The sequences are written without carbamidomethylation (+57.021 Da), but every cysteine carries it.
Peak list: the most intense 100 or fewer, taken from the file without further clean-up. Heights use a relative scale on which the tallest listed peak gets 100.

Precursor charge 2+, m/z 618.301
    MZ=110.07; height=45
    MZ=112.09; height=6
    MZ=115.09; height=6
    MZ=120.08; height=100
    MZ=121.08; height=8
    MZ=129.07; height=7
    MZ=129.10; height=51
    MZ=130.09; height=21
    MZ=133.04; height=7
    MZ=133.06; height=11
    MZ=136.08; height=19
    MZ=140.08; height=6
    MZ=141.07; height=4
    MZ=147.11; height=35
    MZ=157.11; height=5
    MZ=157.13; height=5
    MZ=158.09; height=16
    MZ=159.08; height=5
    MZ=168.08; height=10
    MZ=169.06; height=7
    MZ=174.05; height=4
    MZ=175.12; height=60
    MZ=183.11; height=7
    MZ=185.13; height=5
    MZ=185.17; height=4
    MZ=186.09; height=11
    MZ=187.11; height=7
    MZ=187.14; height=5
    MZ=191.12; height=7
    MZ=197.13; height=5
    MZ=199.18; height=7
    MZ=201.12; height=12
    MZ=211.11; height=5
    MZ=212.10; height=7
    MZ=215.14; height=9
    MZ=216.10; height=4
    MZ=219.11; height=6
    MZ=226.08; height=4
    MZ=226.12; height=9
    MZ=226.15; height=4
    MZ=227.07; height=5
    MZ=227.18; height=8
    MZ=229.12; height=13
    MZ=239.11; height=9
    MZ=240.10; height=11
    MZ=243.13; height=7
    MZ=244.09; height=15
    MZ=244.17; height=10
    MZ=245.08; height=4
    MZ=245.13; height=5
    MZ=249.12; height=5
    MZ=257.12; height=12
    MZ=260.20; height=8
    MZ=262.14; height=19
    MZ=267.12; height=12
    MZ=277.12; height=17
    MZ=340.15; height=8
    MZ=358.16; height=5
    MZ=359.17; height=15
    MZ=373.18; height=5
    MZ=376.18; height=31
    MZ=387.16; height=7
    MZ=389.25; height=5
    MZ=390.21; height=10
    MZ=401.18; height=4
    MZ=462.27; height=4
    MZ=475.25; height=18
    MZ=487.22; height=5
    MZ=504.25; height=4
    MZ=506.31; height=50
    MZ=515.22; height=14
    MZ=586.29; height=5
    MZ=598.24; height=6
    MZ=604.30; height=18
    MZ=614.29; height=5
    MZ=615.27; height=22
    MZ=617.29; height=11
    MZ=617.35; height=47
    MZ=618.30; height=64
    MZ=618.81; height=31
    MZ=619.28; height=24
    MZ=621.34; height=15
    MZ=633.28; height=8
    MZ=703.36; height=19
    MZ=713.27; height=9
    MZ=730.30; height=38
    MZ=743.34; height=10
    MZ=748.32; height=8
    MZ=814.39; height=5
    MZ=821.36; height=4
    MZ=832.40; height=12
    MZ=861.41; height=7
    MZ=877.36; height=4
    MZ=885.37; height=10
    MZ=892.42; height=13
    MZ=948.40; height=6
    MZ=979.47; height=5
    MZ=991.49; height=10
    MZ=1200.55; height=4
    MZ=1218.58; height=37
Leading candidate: QGAFEVEVNDK
Confidence: 99%
Modified residues: none | Elemental formula: C53H82N14O20 | Intensity explained: 42% | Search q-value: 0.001 | Measured neutral mass: 1234.587 Da | Order not shown by the fragments: Q1-G2
Interpreted peaks:
120.08: imm. F
121.08: imm. F iso1
129.10: y1-H2O
130.09: y1-NH3
147.11: y1
158.09: a2
168.08: b2-H2O
169.06: b2-NH3
186.09: b2
239.11: b3-H2O
240.10: b3-NH3
257.12: b3
262.14: y2
376.18: y3
387.16: b4-NH3
475.25: y4
515.22: b5-H2O
586.29: y5-H2O
604.30: y5
614.29: b6-H2O
615.27: b6-NH3
618.30: parent 2+
618.81: parent 2+ iso1
703.36: y6
743.34: b7-H2O
814.39: y7-H2O
832.40: y7
979.47: y8

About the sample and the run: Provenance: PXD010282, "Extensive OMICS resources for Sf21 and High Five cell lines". Organisms in this study: Spodoptera frugiperda and Trichoplusia ni. Sample conditions: strain: Sf21; material: cells; extract: tryptic peptides, high pH reversed-phase prefractionated; method: MaxQuant Andromeda peak list, HCD FTMS. The sample was digested using trypsin. Fragments with a clear isotope pattern were recalculated as singly charged ions.